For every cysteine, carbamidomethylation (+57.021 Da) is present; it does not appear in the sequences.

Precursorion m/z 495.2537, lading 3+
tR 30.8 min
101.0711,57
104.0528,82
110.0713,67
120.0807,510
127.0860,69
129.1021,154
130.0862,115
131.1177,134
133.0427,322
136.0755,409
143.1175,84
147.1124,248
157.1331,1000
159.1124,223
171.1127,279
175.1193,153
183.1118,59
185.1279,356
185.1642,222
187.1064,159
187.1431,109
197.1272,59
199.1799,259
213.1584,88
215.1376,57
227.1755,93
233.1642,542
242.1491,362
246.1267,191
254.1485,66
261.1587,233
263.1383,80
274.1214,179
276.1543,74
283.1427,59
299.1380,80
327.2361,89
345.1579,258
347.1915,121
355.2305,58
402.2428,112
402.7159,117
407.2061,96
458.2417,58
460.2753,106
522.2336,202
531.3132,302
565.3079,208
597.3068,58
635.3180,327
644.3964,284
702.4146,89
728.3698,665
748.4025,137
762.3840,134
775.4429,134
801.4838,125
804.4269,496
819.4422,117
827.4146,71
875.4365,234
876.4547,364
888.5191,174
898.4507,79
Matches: {"ICQAIASWHEIR": "45%"}
Neutral mass: 1482.739 Da
Interpreted peaks: [(101.0711, "immonium Q"), (110.0713, "immonium H"), (133.0427, "immonium C(cam)"), (175.1193, "y1"), (246.1267, "a2"), (274.1214, "b2"), (597.3068, "y10-NH3++"), (827.4146, "y6"), (898.4507, "y7")]

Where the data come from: This sample is of Arabidopsis thaliana origin. Experimental condition: material: anthers; time: flower stage 12-15; genotype: QQS overexpression (35S:QQS-Flag); extract: anti-FLAG immunoprecipitation. The protease used was trypsin. For these measurements the instrument was LTQ and fragmentation was done by HCD.